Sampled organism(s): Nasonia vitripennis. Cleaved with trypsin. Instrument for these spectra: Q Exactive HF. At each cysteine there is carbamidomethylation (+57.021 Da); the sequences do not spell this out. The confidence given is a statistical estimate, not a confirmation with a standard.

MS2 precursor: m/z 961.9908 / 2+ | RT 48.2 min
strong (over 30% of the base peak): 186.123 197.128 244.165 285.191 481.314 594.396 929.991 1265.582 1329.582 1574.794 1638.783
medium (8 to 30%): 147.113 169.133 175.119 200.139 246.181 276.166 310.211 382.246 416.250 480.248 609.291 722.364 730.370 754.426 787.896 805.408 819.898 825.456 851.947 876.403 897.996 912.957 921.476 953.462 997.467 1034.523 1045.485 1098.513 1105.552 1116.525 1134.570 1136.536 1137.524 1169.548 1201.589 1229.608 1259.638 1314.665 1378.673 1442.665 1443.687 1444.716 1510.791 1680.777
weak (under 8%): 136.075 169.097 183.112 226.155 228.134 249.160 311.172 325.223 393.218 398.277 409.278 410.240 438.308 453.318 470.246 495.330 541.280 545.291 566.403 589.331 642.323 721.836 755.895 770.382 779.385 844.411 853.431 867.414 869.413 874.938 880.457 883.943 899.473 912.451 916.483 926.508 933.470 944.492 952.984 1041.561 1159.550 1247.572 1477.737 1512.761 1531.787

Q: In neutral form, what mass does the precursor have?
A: A neutral mass of 1921.967 Da follows from (m/z − 1.00728) × 2.

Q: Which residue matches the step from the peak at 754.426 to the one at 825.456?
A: A residue mass of 71.037, that of alanine (A), matches the observed gap of 71.030.

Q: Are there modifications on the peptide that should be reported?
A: Yes, record oxidation on M11 and oxidation on M15.

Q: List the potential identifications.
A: VGKPVICATQM[Oxidation]LESM[Oxidation]VK
Estimated confidence: 0.99

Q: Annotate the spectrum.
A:
147.11,y(1)
246.18,y(2)
393.22,y(3)
480.25,y(4)
609.29,y(5)
869.41,y(7)
997.47,y(8)
1098.51,y(9)
1169.55,y(10)
1329.58,y(11)
1442.67,y(12)
721.84,y(12)(2+)
1638.78,y(14)
819.90,y(14)(2+)
883.94,y(15)(2+)
912.45,y(16)(2+)
285.19,b(3)
382.25,b(4)
481.31,b(5)
594.40,b(6)
754.43,b(7)
825.46,b(8)
926.51,b(9)
416.25,y(4)-64
545.29,y(5)-64
805.41,y(7)-64
933.47,y(8)-64
1034.52,y(9)-64
1105.55,y(10)-64
1265.58,y(11)-64
1378.67,y(12)-64
1477.74,y(13)-64
1574.79,y(14)-64
787.90,y(14)-64(2+)
851.95,y(15)-64(2+)
874.94,y(15)-18(2+)
880.46,y(16)-64(2+)
1512.76,b(14)-18
453.32,a(5)
566.40,a(6)
929.99,prec-64(2+)
952.98,prec-18(2+)
310.21,int PVI
325.22,int KPV
438.31,int KPVI
470.25,int PVIC
541.28,int PVICA
642.32,int PVICAT
912.96,y(16)(2+) iso1

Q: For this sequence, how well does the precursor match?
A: The expected m/z is 961.9910, making the error -0.2 ppm.

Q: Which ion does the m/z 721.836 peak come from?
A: At m/z 721.836 the ion is y(12)(2+), which denotes the last 12 residues (ICATQMLESMVK), charge 2+.

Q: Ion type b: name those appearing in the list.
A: b3, b4, b5, b6, b7, b8 and b9.